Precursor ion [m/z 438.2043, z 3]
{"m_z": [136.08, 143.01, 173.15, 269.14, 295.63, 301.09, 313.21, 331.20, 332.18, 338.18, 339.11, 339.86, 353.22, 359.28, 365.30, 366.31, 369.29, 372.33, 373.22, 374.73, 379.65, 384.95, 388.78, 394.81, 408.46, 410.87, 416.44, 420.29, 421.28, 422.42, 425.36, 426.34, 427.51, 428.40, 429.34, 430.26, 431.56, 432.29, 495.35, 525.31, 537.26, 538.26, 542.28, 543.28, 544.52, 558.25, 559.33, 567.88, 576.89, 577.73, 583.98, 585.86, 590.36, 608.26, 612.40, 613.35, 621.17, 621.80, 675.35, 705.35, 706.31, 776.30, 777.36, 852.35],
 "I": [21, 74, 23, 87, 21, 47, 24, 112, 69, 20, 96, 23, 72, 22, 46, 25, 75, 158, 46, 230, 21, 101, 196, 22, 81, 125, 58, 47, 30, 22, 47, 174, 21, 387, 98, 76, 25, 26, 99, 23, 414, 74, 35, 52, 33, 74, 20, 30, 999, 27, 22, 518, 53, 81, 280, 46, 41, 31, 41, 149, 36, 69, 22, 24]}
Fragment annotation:
imm Y 136.08
b2 143.01
y5 2+ 269.14
b6 2+ 353.22
y3 365.30
b7 2+ 388.78
y9-H2O 2+ 495.35
y5 537.26
y5 M+1 538.26
b5 558.25
b5 M+1 559.33
y10-H2O 2+ 576.89
y10 2+ 585.86
y6 608.26
y11-H2O 2+ 612.40
b6 705.35
b6 M+1 706.31
b7 776.30
b7 M+1 777.36
Best hit: AAYHDFATAM[+15.9949]AK
Assignment confidence: 99%
Modifications: oxidation on M10
Elemental formula: C58H85N15O18S
Error: -0.5 ppm
Share of listed intensity explained: 54%
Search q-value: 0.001

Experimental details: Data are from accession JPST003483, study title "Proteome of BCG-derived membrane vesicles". Species of origin: Mycobacterium tuberculosis variant bovis BCG. Recorded for this sample: strain: BCG; material: membrane vesicles; extract: SDS-PAGE in-gel tryptic digest. The protein sample was treated with trypsin for digestion. The instrument was LTQ Orbitrap Velos Pro. MS2 resolution: low (0.5 m/z tolerance).